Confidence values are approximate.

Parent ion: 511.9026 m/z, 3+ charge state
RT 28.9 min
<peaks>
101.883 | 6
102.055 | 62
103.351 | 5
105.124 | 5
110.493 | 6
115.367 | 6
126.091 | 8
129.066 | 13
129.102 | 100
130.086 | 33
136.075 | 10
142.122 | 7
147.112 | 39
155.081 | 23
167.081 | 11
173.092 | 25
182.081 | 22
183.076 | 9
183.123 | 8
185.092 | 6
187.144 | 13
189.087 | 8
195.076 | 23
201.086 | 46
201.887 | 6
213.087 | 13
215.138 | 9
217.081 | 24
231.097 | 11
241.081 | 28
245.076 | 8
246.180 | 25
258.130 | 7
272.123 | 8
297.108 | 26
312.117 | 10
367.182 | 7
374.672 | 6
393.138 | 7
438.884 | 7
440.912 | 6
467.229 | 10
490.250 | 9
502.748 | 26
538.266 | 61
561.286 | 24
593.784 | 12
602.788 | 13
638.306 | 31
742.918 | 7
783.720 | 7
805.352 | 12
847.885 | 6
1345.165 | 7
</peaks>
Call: EEAEAAKDEADEVK
Confidence in the match: 99%
Mods: none; Elemental formula: C62H100N16O29; Calculated monoisotopic mass: 1532.6842 Da; Share of listed intensity explained: 68%; Bonds covered: 10 of 13; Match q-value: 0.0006; Measured neutral mass: 1532.686 Da
Annotation:
mz,ion
102.055,a1
129.102,y1-H2O
130.086,y1-NH3
147.112,y1
173.092,int. EA-CO
183.076,int. EA-H2O
201.086,int. EA
217.081,int. DE-CO
231.097,a2
241.081,b2-H2O
245.076,int. DE
246.180,y2
272.123,int. AEA
312.117,b3-H2O
467.229,y8^2
490.250,y4
502.748,y9^2
538.266,y10^2
561.286,y5
593.784,y11-H2O^2
602.788,y11^2
638.306,y12^2
805.352,y7

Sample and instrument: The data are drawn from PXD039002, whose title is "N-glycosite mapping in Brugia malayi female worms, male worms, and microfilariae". Sample species: Brugia malayi. Proteins were digested with trypsin. Spectra from Q Exactive, fragmentation method HCD.